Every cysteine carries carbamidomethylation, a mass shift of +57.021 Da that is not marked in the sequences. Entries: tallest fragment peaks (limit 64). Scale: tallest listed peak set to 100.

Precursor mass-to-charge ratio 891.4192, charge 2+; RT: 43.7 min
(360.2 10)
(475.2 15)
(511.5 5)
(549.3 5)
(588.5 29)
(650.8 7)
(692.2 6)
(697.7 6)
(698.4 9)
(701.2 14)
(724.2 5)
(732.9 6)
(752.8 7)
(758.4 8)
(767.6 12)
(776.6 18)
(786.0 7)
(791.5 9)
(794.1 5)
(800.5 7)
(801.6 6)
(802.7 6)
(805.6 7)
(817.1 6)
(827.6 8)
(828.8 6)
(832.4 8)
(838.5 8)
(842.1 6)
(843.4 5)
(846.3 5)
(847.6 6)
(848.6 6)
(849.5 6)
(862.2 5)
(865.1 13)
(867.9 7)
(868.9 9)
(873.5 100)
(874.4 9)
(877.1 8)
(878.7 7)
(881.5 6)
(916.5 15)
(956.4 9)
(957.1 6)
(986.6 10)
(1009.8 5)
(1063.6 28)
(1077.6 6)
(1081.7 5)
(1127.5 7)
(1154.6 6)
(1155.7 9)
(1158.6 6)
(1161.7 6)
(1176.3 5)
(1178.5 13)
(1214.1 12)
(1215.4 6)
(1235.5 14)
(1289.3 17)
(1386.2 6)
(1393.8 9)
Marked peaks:
mz,ion
360.2,y3
475.2,y4
588.5,y5
916.5,y8
1063.6,y9
1178.5,y10
1235.5,y11
1393.8,y13
732.9,y14(2+)
776.6,y15(2+)
1161.7,y10-17
767.6,y15-18(2+)
701.2,y6 or b8-18
Match: ETSAGTGDFNTLLDNAR (99%)
PTMs: none; Calculated mass: 1780.8228 Da; Explained intensity: 30%; Neutral mass: 1780.824 Da; Residues whose order the peaks leave open: E1-T2, G5-T6, N10-L12, N15-R17

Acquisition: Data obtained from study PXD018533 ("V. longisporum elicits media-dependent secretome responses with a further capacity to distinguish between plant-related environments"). The sample was taken from Verticillium longisporum. Enzymatic digestion was performed using trypsin. MS/MS on LTQ Orbitrap Velos, fragmentation by CID. The fragment scans are low resolution (about ±0.5 m/z).